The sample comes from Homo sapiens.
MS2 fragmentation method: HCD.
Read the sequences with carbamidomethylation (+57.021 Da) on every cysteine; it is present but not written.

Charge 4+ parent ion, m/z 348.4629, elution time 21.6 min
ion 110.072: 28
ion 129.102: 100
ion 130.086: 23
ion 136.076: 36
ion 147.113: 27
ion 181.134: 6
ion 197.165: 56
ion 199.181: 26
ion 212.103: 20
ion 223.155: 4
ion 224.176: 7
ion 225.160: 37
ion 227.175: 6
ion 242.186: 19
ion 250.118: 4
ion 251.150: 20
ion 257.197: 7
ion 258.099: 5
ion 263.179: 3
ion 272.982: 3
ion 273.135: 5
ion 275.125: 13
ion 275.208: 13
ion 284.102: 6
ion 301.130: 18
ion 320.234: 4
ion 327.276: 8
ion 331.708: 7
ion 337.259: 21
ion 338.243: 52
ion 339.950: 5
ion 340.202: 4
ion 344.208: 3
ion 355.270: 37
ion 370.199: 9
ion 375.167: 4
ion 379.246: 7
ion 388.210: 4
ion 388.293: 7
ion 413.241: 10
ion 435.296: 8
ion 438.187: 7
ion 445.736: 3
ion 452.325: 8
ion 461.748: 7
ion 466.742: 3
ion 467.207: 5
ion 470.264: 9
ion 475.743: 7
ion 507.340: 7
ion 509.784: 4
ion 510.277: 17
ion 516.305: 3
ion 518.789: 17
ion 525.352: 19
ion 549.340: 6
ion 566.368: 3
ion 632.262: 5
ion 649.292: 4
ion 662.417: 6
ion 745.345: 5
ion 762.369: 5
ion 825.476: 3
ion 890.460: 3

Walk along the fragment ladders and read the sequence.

The precursor, m/z 348.4629 with charge state 4+, has neutral mass 1389.822 Da.

y ladder, read from the C-terminal end, beginning with water plus a proton (19.018):
y1 147.113: +128.095 = K
y2 275.208: +128.095 = K
y3 388.293: +113.085 = L/I
y4 525.352: +137.059 = H
y5 662.417: +137.065 = H
y6 825.476: +163.059 = Y
Difference between MH+ and the last y ion: 565.35 = an unassigned stretch

b ions in order from the N-terminus, measured from a proton (1.007):
b2 242.186: +241.179 = a mass that would fit K + L/I
b3 355.270: +113.084 = L/I
b4 452.325: +97.055 = P
b5 566.368: +114.043 = N

Together the steps give [241.179]LPNYHHLKK, with each open stretch written as its mass. I and L are not distinguished.

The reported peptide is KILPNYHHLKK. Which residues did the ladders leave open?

241.179 = KI (calculated 241.179)
Peptide mass: 1389.824 Da (calculated).

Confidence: 0.99
Fragment assignments:
110.072 immonium H
129.102 y1-H2O
130.086 y1-NH3
136.076 immonium Y
147.113 y1
199.181 IL-CO internal
212.103 PN internal
223.155 HL-CO internal
224.176 b2-H2O
225.160 b2-NH3
227.175 IL internal
242.186 b2
251.150 HL internal
257.197 y2-H2O
263.179 y4^2
273.135 YH-CO internal
275.125 HH internal
275.208 y2
301.130 YH internal
327.276 a3
331.708 y5^2
337.259 b3-H2O
338.243 b3-NH3
344.208 p-NH3^4
355.270 b3
375.167 PNY internal
379.246 HLK internal
388.210 HHL internal
388.293 y3
413.241 y6^2
435.296 b4-NH3
438.187 YHH internal
452.325 b4
461.748 y7-NH3^2
470.264 y7^2
507.340 y4-H2O
510.277 y8-NH3^2
516.305 HHLK internal
518.789 y8^2
525.352 y4
549.340 b5-NH3
566.368 b5
662.417 y5
762.369 PNYHHL internal
825.476 y6